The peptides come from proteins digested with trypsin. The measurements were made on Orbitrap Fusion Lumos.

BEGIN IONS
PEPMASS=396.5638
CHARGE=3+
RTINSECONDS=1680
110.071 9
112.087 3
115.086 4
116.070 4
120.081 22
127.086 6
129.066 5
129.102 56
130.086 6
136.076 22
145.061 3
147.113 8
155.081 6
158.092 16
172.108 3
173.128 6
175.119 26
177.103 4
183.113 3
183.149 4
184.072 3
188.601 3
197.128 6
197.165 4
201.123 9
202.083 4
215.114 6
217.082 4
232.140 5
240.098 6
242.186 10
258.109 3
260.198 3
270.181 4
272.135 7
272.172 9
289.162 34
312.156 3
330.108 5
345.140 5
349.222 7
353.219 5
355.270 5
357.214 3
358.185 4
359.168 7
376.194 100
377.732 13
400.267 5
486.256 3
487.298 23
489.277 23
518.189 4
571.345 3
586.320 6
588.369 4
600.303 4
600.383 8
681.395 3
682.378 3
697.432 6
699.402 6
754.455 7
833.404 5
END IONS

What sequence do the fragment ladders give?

The precursor has m/z 396.5638 and charge 3+, which gives a neutral mass of 1186.670 Da.

y series from the C-terminal end, starting value H2O + H+ (19.018):
y1 175.119: +156.101 = R
y2 232.140: +57.021 = G
y3 289.162: +57.022 = G
y4 376.194: +87.032 = S
y5 489.277: +113.083 = L/I
y(n) 833.404: +344.127 = a gap of unknown composition
What is left from the last y ion to MH+: 354.27 = a gap of unknown composition

b ladder, starting at 1.007 for a proton, read from the N-terminus:
b2 242.186: +241.179 = perhaps K + L/I (order unknown)
b3 355.270: +113.084 = L/I
b5 571.345: +216.075 = perhaps D + T, or E + S (order unknown)
b6 699.402: +128.057 = Q

Combined: <gap 241.179>L<gap 216.075>QLSGGR. These steps give only the mass of each gap. Any L could be I.

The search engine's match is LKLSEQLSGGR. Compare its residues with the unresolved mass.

The gap of 241.179 is LK, calculated 241.179.
The gap of 216.075 is SE, calculated 216.075.
Peptide mass: 1186.667 Da (calculated).

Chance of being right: 98%
Labelled peaks: 376.194 (y4+) | 289.162 (y3+) | 175.119 (y1+) | 489.277 (y5+) | 158.092 (y1-NH3+) | 242.186 (b2+) | 201.123 (internal LS) | 359.168 (y4-NH3+) | 272.135 (y3-NH3+) | 215.114 (y2-NH3+) | 173.128 (internal LS-CO) | 699.402 (b6+) | 240.098 (internal EQ-H2O) | 232.140 (y2+) | 345.140 (internal SEQ) | 833.404 (y8+) | 355.270 (b3+) | 217.082 (internal SE) | 202.083 (internal SGG) | 358.185 (y4-H2O+) | 571.345 (b5+) | 188.601 (y4++) | 184.072 (internal SGG-H2O) | 681.395 (b6-H2O+) | 682.378 (b6-NH3+) | 112.087 (imm. R-NH3) | 258.109 (internal EQ) | 145.061 (internal SG) | 183.113 (internal LS-H2O)